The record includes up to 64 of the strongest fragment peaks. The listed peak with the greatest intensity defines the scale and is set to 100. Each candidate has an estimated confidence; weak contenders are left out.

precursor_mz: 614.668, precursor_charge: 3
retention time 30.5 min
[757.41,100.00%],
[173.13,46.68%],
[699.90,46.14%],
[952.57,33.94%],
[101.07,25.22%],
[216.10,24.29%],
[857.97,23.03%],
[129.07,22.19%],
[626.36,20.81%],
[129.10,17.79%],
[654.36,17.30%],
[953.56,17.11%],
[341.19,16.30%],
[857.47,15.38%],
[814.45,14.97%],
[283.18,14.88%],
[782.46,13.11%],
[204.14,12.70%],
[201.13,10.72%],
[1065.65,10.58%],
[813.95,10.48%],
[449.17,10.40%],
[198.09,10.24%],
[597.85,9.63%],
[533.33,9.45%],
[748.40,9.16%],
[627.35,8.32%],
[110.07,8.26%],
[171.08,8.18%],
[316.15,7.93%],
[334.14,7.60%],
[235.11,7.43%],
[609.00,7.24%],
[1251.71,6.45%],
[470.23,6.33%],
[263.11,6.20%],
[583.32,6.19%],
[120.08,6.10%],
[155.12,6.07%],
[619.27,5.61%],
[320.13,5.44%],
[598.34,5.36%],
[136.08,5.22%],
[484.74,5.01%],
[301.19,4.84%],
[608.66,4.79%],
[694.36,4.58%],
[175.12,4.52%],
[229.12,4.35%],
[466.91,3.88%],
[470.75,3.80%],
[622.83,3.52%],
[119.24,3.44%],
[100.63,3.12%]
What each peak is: y2 +GK = 204.14 | y3 +H = 341.19 | y4 +E = 470.23 | y5 +L = 583.32 | y6 +A = 654.36 | y7 +K = 782.46 | y9 +GI = 952.57 | y10 +I = 1065.65 | y10^2 = 533.33 | y11^2 +E = 597.85 | y12 +G = 1251.71 | y12^2 = 626.36 | y13^2 +F = 699.90 | y14^2 +D = 757.41 | y15^2 +I = 813.95 | y16^2 +S = 857.47 | b2 +GA = 129.07 | b3 +S = 216.10 | y1-H2O = 129.10 | y14-H2O^2 = 748.40 | b3-H2O = 198.09 | a2 = 101.07 | precursor-H2O^3 = 608.66 | precursor-NH3^3 = 609.00 | int. SI-CO = 173.13 | int. SI = 201.13 | int. ID = 229.12 | int. DF-CO = 235.11 | int. DF = 263.11 | int. SID = 316.15 | int. DFG = 320.13 | int. FGE = 334.14 | int. DFGE = 449.17 | imm H = 110.07 | imm F = 120.08 | y15^2 iso1 = 814.45 | y16^2 iso1 = 857.97
Ranked matches: {"GASIDFGEIGIKALEHGK": "99%"}
Modifications: none
Elemental formula: C82H132N22O26
Intensity explained: 85%
Bonds covered: 14 of 17
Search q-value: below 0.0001
Source protein: Large ribosomal subunit protein uL16 (rplP, A0A4P6HNT5)
Location: 24-41
Neutral mass: 1840.982 Da
Stretches of unproven order: G1-A2, G10-I11, G17-K18

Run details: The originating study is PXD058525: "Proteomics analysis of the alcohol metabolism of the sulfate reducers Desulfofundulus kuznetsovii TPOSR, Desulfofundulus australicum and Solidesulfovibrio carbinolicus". Conditions of this sample: material: cells; genotype: wild type; treatment: electron donor: ethanol; dose: 20 mM; medium: sulfate basal medium with cobalt and vitamin B12; time: mid-exponential phase. The peptides result from digestion with trypsin. Spectra from Orbitrap Exploris 480, fragmentation method HCD.